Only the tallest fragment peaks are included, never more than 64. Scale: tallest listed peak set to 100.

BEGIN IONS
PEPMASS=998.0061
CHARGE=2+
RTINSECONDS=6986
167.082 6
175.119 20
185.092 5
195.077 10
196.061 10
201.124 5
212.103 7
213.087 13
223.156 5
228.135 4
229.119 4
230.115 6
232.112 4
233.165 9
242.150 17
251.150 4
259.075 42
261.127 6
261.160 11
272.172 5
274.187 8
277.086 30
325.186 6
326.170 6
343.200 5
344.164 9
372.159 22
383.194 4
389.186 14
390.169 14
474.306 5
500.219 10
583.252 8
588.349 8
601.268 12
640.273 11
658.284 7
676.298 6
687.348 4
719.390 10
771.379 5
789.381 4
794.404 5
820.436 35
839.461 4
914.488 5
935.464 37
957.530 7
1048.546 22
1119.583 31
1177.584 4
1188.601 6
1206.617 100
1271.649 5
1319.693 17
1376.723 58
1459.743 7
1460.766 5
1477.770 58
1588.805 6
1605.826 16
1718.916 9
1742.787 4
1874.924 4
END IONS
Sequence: no confident match

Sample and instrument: The protein sample was treated with trypsin for digestion. Data were collected on Q Exactive.